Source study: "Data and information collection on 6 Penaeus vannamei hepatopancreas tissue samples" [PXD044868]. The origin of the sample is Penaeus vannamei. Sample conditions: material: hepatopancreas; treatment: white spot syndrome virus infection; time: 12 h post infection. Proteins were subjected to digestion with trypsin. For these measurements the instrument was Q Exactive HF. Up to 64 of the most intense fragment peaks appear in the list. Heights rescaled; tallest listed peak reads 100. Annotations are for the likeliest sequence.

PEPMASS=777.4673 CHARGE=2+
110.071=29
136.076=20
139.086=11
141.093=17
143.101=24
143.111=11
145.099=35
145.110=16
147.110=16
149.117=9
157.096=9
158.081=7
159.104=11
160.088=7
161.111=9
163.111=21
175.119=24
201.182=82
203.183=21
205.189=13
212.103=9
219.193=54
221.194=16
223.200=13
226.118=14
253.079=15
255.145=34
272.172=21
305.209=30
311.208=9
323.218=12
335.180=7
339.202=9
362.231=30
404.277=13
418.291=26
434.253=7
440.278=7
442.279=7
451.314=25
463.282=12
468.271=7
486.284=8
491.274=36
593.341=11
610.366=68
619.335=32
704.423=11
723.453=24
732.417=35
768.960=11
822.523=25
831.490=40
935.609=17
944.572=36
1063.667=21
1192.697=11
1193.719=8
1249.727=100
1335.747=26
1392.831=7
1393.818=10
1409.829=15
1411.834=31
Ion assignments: {"y1": 175.12, "y2": 272.17, "y4": 442.28, "y6": 610.37, "y7": 723.45, "y8": 822.52, "y9": 935.61, "y10": 1063.67, "y11": 1192.70, "b1": 362.23, "b2": 491.27, "b3": 619.34, "b4": 732.42, "b5": 831.49, "b6": 944.57, "y2-NH3": 255.15, "y6-NH3": 593.34, "a2": 463.28, "a4": 704.42, "parent-NH3^2": 768.96, "internal PAG": 226.12, "internal IPAG": 339.20}
Top candidate: [+304.2054]-GEQLVIPAGLPR
Conf.: 0.99
Not ruled out: none close
Chemical formula: C63[13C]7H120N19[15N]O19
Monoisotopic mass: 1552.9244 Da
Bond coverage: 9 of 11
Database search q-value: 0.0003
Source protein: Putative disco-interacting protein 2 isoform X2 (C7M84_002710, A0A423TQ43)
Residues: 279-290